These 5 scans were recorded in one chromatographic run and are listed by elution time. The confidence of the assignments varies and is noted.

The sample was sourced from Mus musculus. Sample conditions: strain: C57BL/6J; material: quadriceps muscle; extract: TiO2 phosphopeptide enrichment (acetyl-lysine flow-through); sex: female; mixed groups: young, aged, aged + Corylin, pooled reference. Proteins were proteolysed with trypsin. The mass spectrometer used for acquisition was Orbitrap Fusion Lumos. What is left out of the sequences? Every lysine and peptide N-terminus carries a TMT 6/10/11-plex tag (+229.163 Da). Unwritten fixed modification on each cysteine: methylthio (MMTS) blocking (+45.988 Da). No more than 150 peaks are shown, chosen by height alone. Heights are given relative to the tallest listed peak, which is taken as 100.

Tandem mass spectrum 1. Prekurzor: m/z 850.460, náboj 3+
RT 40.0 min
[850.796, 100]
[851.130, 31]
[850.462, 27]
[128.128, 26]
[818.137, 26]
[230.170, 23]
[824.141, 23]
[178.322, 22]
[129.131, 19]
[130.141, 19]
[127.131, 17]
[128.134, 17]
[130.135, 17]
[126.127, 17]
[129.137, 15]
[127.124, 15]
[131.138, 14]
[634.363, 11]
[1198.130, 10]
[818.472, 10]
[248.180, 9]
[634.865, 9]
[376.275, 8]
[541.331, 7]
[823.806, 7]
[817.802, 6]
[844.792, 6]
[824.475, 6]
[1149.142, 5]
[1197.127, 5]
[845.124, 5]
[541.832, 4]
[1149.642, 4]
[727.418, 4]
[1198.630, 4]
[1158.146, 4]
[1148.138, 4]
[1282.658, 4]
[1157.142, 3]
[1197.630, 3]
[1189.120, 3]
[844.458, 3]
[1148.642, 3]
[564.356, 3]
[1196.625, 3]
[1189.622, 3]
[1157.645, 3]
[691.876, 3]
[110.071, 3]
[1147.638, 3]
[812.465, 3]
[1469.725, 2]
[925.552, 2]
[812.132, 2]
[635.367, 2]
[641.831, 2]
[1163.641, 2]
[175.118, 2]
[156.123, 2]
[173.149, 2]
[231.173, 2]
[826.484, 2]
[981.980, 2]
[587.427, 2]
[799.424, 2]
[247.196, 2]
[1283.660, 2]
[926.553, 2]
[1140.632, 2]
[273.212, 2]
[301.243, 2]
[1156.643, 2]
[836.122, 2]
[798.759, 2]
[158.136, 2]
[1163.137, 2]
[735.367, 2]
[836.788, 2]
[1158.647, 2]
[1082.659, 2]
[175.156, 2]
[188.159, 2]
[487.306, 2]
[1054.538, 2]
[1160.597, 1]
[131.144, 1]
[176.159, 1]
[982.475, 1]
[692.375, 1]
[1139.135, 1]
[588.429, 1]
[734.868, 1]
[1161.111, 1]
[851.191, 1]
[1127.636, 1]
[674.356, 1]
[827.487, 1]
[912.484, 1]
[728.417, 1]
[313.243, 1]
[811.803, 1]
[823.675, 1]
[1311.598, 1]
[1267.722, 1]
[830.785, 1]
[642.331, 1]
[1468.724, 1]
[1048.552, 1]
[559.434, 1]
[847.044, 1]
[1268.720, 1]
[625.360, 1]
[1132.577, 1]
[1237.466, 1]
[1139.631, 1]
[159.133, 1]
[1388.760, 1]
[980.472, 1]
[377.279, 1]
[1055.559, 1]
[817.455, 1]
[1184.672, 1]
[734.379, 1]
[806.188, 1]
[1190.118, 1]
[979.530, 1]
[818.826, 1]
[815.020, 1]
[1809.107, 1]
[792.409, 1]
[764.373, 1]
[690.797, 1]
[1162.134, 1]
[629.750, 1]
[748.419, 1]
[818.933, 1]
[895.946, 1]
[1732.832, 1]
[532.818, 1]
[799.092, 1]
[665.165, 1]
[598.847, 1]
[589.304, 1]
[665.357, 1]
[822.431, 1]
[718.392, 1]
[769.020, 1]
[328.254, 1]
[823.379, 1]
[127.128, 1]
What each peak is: 110.07: Imm-H, 126.13: tag reporter, 127.12: tag reporter, 127.13: tag reporter, 127.13: tag reporter, 128.13: tag reporter, 128.13: tag reporter, 129.13: tag reporter, 129.14: tag reporter, 130.14: tag reporter, 130.14: tag reporter, 131.14: tag reporter, 131.14: tag reporter, 230.17: cleaved tag, 231.17: cleaved tag iso1, 376.28: y1, 377.28: y1 iso1, 532.82: y7-NH3 2+, 541.33: y7 2+, 541.83: y7 2+ iso1, 559.43: a1, 564.36: y3, 587.43: b1, 588.43: b1 iso1, 598.85: y8 2+, 625.36: y9-H2O 2+, 634.36: y9 2+, 634.87: y9 2+ iso1, 635.37: y9 2+ iso2, 641.83: b6 2+, 642.33: b6 2+ iso1, 691.88: y10 2+, 692.38: y10 2+ iso1, 727.42: y4, 728.42: y4 iso1, 734.87: b8 2+, 735.37: b8 2+ iso1, 748.42: y11 2+, 817.80: precursor-H3PO4 3+, 826.48: y5, 827.49: y5 iso1, 844.46: precursor-H2O 3+, 844.79: precursor-NH3 3+, 845.12: precursor-NH3 3+ iso1, 850.46: precursor 3+, 925.55: y6, 926.55: y6 iso1, 981.98: y14 2+, 982.48: y14 2+ iso1, 1054.54: b4, 1267.72: y9, 1268.72: y9 iso1, 1282.66: b6, 1283.66: b6 iso1, 1468.72: b8
Suggested sequence: KSY[Phospho]HIDADRVVYSTK
Probability correct: 98%

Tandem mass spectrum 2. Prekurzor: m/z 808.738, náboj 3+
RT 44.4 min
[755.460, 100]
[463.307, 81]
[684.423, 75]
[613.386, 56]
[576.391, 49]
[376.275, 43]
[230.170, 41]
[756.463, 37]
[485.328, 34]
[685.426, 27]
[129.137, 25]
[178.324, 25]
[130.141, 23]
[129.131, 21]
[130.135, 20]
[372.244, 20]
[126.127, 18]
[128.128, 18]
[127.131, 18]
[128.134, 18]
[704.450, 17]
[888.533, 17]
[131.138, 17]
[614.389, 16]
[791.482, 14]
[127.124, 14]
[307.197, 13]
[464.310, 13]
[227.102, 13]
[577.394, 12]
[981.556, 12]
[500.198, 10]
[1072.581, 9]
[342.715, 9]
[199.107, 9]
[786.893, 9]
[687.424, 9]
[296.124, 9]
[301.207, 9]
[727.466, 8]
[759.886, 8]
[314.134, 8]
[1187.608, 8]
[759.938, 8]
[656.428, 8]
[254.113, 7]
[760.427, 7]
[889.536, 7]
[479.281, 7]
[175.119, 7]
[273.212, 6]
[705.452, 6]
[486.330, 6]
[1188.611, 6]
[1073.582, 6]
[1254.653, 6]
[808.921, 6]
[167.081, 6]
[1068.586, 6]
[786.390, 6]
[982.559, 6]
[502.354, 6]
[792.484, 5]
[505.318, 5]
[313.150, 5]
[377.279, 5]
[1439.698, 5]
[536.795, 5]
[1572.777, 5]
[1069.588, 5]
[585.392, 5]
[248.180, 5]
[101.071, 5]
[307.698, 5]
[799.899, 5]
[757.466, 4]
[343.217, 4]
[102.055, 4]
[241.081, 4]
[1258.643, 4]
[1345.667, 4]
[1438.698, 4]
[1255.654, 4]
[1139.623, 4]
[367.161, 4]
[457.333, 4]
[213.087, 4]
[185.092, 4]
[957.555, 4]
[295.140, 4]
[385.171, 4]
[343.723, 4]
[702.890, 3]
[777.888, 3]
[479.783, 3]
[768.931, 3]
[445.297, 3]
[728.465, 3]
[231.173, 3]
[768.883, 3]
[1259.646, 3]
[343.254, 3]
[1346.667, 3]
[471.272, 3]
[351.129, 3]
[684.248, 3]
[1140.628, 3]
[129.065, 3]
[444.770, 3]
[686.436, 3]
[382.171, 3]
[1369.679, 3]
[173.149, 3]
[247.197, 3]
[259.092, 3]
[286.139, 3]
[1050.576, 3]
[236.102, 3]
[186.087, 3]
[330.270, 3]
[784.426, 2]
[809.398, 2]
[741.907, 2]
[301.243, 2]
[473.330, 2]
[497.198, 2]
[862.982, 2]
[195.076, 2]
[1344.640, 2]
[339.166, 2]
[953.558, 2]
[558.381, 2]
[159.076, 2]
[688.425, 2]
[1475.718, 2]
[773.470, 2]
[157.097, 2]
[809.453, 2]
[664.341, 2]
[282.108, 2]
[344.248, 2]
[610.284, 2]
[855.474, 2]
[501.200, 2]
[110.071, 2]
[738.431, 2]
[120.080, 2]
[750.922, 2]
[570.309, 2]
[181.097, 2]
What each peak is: 101.07: Imm-Q, 102.06: Imm-E, 126.13: tag reporter, 127.12: tag reporter, 127.13: tag reporter, 128.13: tag reporter, 128.13: tag reporter, 129.13: tag reporter, 129.14: tag reporter, 130.14: tag reporter, 130.14: tag reporter, 131.14: tag reporter, 157.10: internal PS-CO, 159.08: internal SA, 167.08: internal PS-H2O, 185.09: internal PS, 199.11: internal PE-CO, 227.10: internal PE, 230.17: cleaved tag, 231.17: cleaved tag iso1, 273.21: a1, 295.14: internal PSQ-H2O, 296.12: internal PES-H2O, 301.21: b1, 313.15: internal PSQ, 314.13: internal PES, 344.25: a2, 372.24: b2, 376.28: y1, 377.28: y1 iso1, 385.17: internal APES, 444.77: y6 2+, 445.30: y2-H2O, 457.33: a3, 463.31: y2, 464.31: y2 iso1, 479.28: y7-H3PO4 2+, 479.78: y7-H3PO4 2+ iso1, 485.33: b3, 486.33: b3 iso1, 500.20: internal PESAD, 501.20: internal PESAD iso1, 536.80: y8-H3PO4 2+, 558.38: y3-H2O, 576.39: y3, 577.39: y3 iso1, 585.39: a4, 613.39: b4, 614.39: b4 iso1, 656.43: a5, 684.42: b5, 685.43: b5 iso1, 686.44: y4-H2O, 687.42: y4-NH3, 688.43: y4-NH3 iso1, 704.45: y4, 705.45: y4 iso1, 727.47: a6, 728.47: a6 iso1, 738.43: b6-NH3, 755.46: b6, 756.46: b6 iso1, 757.47: b6 iso2, 773.47: y5-H2O, 786.39: y13-H3PO4 2+, 786.89: y13-H3PO4 2+ iso1, 791.48: y5, 792.48: y5 iso1, 888.53: y6, 889.54: y6 iso1, 953.56: a8, 957.56: y7-H3PO4, 981.56: b8, 982.56: b8 iso1, 1050.58: b9-H2O, 1068.59: b9, 1069.59: b9 iso1, 1072.58: y8-H3PO4, 1073.58: y8-H3PO4 iso1, 1139.62: b10, 1140.63: b10 iso1, 1187.61: y9-H3PO4, 1188.61: y9-H3PO4 iso1, 1254.65: b11, 1255.65: b11 iso1, 1258.64: y10-H3PO4, 1259.65: y10-H3PO4 iso1, 1345.67: y11-H3PO4, 1346.67: y11-H3PO4 iso1, 1369.68: b12, 1438.70: b13-H3PO4, 1439.70: b13-H3PO4 iso1
Suggested sequence: AALQAAPESADDS[Phospho]PSQLSK
Probability correct: 99%

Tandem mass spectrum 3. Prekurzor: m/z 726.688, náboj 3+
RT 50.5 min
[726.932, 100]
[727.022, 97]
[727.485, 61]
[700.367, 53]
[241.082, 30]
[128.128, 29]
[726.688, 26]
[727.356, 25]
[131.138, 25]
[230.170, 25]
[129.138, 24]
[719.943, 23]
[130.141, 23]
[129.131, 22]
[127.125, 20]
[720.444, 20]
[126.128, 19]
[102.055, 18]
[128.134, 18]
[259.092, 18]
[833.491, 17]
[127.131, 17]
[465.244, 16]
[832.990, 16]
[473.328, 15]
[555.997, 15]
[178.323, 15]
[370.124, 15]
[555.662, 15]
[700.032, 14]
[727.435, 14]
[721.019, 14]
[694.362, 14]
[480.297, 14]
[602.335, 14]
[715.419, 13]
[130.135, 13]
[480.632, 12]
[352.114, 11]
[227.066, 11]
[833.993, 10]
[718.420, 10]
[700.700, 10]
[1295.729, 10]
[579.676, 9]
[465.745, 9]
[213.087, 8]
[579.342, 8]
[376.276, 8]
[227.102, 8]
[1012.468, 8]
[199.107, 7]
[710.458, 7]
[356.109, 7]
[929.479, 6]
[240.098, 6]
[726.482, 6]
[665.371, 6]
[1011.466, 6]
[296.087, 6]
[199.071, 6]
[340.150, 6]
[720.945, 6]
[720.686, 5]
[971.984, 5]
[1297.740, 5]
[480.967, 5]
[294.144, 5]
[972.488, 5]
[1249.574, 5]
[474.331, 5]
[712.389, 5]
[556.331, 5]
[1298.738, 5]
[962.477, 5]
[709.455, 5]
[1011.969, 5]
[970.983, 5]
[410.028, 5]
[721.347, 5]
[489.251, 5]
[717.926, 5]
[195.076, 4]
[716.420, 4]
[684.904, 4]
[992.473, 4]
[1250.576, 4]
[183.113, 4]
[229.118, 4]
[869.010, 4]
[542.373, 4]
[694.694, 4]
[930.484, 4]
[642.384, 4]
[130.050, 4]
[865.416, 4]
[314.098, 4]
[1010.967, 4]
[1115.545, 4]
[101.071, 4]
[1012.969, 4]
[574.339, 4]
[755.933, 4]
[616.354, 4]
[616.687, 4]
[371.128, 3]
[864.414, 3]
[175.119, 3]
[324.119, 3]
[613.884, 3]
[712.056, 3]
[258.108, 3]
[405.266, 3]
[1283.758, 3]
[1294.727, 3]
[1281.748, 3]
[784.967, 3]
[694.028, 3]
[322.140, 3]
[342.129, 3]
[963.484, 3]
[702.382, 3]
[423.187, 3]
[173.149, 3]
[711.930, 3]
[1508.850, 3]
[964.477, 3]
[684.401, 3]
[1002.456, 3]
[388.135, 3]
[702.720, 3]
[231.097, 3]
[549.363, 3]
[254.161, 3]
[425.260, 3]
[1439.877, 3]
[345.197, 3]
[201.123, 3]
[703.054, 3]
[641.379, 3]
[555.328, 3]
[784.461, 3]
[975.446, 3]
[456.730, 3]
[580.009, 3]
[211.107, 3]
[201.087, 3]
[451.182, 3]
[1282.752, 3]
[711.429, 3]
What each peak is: 101.07: Imm-Q, 102.06: Imm-E, 126.13: tag reporter, 127.13: tag reporter, 127.13: tag reporter, 128.13: tag reporter, 128.13: tag reporter, 129.13: tag reporter, 129.14: tag reporter, 130.14: tag reporter, 130.14: tag reporter, 131.14: tag reporter, 175.12: y1, 230.17: cleaved tag, 345.20: b1, 456.73: y5-NH3 2+, 465.24: y5 2+, 465.75: y5 2+ iso1, 489.25: b3, 574.34: a4, 602.34: b4, 694.03: precursor-H3PO4 3+, 715.42: b5, 716.42: b5 iso1, 720.69: precursor-H2O 3+, 726.69: precursor 3+, 864.41: b6, 865.42: b6 iso1, 929.48: y5, 930.48: y5 iso1, 964.48: a7, 975.45: b7-NH3, 992.47: b7, 1115.55: y7, 1249.57: b10, 1250.58: b10 iso1
Suggested sequence: DGSLICQAGEPGKY[Phospho]R
Probability correct: 99%

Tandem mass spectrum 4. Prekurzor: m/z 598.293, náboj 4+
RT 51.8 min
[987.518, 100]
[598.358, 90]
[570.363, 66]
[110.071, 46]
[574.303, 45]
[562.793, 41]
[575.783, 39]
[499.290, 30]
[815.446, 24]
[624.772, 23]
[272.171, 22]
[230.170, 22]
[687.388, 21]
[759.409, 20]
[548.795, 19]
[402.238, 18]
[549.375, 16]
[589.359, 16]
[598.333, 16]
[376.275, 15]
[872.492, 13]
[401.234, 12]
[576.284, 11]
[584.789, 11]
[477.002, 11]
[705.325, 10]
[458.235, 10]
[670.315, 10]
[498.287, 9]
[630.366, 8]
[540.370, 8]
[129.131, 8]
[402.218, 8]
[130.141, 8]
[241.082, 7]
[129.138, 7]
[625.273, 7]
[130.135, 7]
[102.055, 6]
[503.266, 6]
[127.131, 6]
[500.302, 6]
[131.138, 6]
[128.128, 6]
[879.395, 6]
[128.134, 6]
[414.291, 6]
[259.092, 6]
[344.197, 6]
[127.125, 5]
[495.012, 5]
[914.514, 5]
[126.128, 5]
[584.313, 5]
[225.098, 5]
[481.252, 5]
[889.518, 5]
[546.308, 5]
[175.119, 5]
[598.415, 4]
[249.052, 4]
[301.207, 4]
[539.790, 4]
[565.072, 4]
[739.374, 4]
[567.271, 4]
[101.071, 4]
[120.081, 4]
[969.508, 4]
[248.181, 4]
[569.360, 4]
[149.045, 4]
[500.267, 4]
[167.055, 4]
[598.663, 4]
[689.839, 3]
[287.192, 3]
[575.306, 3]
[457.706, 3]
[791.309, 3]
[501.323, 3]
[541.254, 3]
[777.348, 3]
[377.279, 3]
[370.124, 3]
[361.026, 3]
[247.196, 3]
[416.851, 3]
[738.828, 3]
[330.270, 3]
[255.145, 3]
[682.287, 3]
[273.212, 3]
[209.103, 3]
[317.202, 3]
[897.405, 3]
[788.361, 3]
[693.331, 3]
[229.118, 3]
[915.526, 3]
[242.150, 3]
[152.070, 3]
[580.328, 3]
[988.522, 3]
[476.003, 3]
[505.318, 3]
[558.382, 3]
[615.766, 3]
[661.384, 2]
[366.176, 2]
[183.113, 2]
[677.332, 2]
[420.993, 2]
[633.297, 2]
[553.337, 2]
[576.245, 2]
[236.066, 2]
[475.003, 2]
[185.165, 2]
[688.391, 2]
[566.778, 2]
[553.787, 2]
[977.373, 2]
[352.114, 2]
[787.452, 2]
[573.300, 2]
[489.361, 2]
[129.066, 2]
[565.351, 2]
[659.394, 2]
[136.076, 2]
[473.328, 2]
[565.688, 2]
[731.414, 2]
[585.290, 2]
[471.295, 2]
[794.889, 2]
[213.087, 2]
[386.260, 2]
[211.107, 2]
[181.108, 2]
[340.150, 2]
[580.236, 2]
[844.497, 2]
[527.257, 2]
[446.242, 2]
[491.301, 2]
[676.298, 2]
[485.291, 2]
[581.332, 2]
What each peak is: 101.07: Imm-Q, 102.06: Imm-E, 126.13: tag reporter, 127.13: tag reporter, 127.13: tag reporter, 128.13: tag reporter, 128.13: tag reporter, 129.13: tag reporter, 129.14: tag reporter, 130.14: tag reporter, 130.14: tag reporter, 131.14: tag reporter, 175.12: y1, 230.17: cleaved tag, 242.15: internal GAL, 255.15: y2-NH3, 272.17: y2, 317.20: b1, 416.85: y11 3+, 446.24: b2, 458.24: y4, 503.27: b3, 527.26: y10-H3PO4 2+, 546.31: a4, 574.30: b4, 575.31: b4 iso1, 575.78: y11-H3PO4 2+, 576.25: y10 2+, 576.28: y11-H3PO4 2+ iso1, 615.77: y11-H2O 2+, 624.77: y11 2+, 625.27: y11 2+ iso1, 633.30: y12-H3PO4 2+, 659.39: a5, 670.32: y6, 682.29: y12 2+, 687.39: b5, 688.39: b5 iso1, 689.84: y13-H3PO4 2+, 738.83: y13 2+, 739.37: y14-H3PO4 2+, 787.45: a6, 788.36: y14 2+, 815.45: b6, 914.51: b7
Suggested sequence: SEGALQVLDPGSRT[Phospho]PDGEPR
Probability correct: 65%
Runners-up: SEGALQVLDPGS[Phospho]RTPDGEPR, 35%

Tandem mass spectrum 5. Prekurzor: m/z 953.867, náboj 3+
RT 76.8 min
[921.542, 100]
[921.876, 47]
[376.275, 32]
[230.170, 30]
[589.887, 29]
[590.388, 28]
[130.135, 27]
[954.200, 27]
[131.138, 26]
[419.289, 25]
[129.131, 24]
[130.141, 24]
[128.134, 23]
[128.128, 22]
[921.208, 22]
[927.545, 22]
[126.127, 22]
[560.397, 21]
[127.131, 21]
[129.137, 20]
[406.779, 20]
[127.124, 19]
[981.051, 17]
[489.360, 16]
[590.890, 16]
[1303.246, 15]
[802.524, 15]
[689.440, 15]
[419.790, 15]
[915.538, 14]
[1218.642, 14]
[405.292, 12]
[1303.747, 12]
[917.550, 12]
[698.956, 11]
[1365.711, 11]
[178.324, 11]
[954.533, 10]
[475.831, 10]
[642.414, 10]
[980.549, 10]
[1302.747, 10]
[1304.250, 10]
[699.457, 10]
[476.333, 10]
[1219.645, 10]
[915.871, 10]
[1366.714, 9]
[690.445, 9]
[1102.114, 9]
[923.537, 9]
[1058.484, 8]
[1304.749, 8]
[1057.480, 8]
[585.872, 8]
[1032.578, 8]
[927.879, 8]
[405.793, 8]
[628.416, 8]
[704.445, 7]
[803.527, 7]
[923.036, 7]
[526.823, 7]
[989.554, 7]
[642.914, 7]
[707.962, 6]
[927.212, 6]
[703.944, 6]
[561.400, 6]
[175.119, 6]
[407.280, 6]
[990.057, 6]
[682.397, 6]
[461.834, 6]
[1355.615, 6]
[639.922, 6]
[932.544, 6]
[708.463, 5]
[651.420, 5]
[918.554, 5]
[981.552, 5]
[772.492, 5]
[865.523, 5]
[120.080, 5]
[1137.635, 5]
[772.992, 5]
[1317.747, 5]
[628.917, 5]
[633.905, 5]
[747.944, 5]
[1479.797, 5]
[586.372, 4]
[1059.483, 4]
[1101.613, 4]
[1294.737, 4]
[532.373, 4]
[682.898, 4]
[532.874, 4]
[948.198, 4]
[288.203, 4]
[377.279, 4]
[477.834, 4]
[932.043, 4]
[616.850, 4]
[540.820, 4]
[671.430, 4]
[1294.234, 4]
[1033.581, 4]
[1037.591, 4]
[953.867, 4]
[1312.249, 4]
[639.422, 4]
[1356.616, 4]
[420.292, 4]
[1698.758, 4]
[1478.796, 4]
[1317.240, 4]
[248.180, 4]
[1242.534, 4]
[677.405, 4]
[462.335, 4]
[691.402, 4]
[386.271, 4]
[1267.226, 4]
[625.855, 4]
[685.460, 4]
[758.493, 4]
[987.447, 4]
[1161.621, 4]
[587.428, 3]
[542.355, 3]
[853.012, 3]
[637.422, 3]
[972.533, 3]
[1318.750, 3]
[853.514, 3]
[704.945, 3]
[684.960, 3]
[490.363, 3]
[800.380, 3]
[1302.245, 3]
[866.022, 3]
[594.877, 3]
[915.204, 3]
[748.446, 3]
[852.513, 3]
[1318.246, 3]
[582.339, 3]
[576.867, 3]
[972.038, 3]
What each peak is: 120.08: Imm-F, 126.13: tag reporter, 127.12: tag reporter, 127.13: tag reporter, 128.13: tag reporter, 128.13: tag reporter, 129.13: tag reporter, 129.14: tag reporter, 130.14: tag reporter, 130.14: tag reporter, 131.14: tag reporter, 230.17: cleaved tag, 376.28: y1, 377.28: y1 iso1, 386.27: b1, 406.78: b3-H3PO4 2+, 407.28: b3-H3PO4 2+ iso1, 489.36: y2, 490.36: y2 iso1, 540.82: b5 2+, 542.36: b6-H3PO4 2+, 560.40: y3, 561.40: y3 iso1, 582.34: b6-H2O 2+, 585.87: b7-H3PO4 2+, 586.37: b7-H3PO4 2+ iso1, 625.86: b7-H2O 2+, 642.41: b8-H3PO4 2+, 642.91: b8-H3PO4 2+ iso1, 671.43: y4-H2O, 682.40: b8-H2O 2+, 682.90: b8-H2O 2+ iso1, 689.44: y4, 690.45: y4 iso1, 691.40: b8 2+, 698.96: b9-H3PO4 2+, 699.46: b9-H3PO4 2+ iso1, 747.94: b9 2+, 748.45: b9 2+ iso1, 772.49: b10-H3PO4 2+, 772.99: b10-H3PO4 2+ iso1, 802.52: y5, 803.53: y5 iso1, 865.52: b12-H3PO4 2+, 866.02: b12-H3PO4 2+ iso1, 917.55: y6, 918.55: y6 iso1, 921.21: precursor-H3PO4 3+, 923.04: b13-H3PO4 2+, 923.54: b13-H3PO4 2+ iso1, 948.20: precursor-NH3 3+, 953.87: precursor 3+, 980.55: b14-H3PO4 2+, 981.05: b14-H3PO4 2+ iso1, 981.55: b14-H3PO4 2+ iso2, 1032.58: y7, 1033.58: y7 iso1, 1101.61: b16-H3PO4 2+, 1102.11: b16-H3PO4 2+ iso1, 1161.62: y8, 1218.64: y9, 1219.65: y9 iso1, 1365.71: y10, 1366.71: y10 iso1, 1478.80: y11, 1479.80: y11 iso1
Suggested sequence: RKS[Phospho]GITSLLFGEDDLEALK
Probability correct: 98%